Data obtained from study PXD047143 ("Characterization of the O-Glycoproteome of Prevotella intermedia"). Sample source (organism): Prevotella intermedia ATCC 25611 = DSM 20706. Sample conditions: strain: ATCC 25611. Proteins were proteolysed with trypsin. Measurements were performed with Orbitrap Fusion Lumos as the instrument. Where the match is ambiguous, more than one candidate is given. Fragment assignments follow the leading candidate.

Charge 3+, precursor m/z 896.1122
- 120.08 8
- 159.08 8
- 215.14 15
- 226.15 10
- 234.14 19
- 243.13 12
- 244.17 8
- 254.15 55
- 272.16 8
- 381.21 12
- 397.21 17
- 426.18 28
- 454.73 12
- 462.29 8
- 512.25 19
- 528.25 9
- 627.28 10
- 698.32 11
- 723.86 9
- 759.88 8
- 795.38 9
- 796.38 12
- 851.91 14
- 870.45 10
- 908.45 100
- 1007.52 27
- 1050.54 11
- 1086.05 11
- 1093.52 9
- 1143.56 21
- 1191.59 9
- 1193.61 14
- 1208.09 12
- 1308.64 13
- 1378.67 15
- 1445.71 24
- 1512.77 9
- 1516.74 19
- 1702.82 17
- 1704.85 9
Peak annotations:
234.14,y2
381.21,y3
512.25,y4
627.28,y5
698.32,y6
908.45,y8
454.73,y8^2
1007.52,y9
1193.61,y11
1308.64,y12
1445.71,y13
1516.74,y14
1702.82,y15
851.91,y15^2
1050.54,y19^2
1086.05,y20^2
1143.56,y21^2
1208.09,y22^2
159.08,b2
272.16,b3
1378.67,b13
254.15,b3-H2O
244.17,a3
215.14,internal-TI
243.13,internal-IE
397.21,internal-PLAD
528.25,internal-PLADM
120.08,F immonium
Peptide matches:
* GTIEN[Deamidated]AANLVWAHDSVVPLADMFSK [98%]
Calculated mass: 2685.3109 Da
Precursor mass error: +1.5 ppm
Explained intensity: 80%
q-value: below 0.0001
Stretches of unproven order: G1-T2, A7-V10, S15-V16, P18-L19, S24-K25